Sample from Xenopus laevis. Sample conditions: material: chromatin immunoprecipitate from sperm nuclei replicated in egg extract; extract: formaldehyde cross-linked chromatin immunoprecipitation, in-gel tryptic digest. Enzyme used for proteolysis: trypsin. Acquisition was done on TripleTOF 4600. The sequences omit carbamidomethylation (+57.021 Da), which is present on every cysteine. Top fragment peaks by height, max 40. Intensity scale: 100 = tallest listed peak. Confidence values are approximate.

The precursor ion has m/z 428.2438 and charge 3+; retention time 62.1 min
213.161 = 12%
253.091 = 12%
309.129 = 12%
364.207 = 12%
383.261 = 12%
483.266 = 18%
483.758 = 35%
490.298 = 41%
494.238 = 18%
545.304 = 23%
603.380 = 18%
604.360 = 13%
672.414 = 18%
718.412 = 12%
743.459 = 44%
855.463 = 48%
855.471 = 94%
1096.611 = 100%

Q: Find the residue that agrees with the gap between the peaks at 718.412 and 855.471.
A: The match is histidine (H): gap 137.059, residue mass 137.059.

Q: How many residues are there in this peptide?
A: 11 residues long.

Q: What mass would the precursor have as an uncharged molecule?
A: First m/z − 1.00728, then × 3: 1281.710 Da.

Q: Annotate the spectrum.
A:
y4: 490.298
y5: 603.380
y6: 718.412
y7: 855.471
y9: 1096.611
y8-H2O++: 483.266
y8-NH3++: 483.758
VI internal: 213.161
HD internal: 253.091
IQHD internal: 494.238

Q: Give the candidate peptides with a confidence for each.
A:
- SVIQHDLTTLR (very strong)

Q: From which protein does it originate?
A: Nuclear pore complex protein Nup153 (ranbp2.L, A0A8J1MB46), residues 552 to 562.